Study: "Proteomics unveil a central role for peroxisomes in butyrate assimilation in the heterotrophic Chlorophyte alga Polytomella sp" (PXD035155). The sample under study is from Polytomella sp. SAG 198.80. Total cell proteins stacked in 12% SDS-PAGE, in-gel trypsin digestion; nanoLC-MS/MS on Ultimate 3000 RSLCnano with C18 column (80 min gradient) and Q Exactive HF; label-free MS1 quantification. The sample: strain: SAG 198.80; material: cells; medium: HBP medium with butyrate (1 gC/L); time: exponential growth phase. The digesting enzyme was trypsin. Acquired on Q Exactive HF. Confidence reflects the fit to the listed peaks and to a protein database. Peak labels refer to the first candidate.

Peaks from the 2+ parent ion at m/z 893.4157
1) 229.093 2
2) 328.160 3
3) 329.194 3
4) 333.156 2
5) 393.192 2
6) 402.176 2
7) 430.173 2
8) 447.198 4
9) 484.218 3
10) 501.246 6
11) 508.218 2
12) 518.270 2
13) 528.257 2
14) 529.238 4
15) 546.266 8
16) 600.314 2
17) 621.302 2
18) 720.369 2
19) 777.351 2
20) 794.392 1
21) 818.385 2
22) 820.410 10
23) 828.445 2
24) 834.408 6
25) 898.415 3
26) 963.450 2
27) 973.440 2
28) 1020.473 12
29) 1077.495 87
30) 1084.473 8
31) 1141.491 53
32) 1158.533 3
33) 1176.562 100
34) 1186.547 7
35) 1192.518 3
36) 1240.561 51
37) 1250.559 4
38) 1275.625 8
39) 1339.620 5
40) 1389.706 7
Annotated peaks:
393.192 y3 +M[Oxidation]AR
508.218 y4 +D
621.302 y5 +I
898.415 y7 +NY
1084.473 y9 +GE
1141.491 y10 +G
1240.561 y11 +V
1339.620 y12 +V
333.156 b3 +FAN
447.198 b4 +N
546.266 b5 +V
329.194 y3-CH4SO
720.369 y6-CH4SO
834.408 y7-CH4SO
963.450 y8-CH4SO
1020.473 y9-CH4SO
1077.495 y10-CH4SO
1176.562 y11-CH4SO
1275.625 y12-CH4SO
430.173 b4-NH3
528.257 b5-H2O
529.238 b5-NH3
518.270 a5
328.160 internal NNV
Match: FANNVVGGENYIDM[Oxidation]AR
P(correct): 99%
Modifications: oxidation on M14
Monoisotopic mass: 1784.8152 Da
Precursor error: +0.9 ppm
Matched intensity: 86%
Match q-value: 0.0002
Measured neutral mass: 1784.817 Da
Residues the ladder does not order: F1-N3, G8-E9, N10-Y11, M14-R16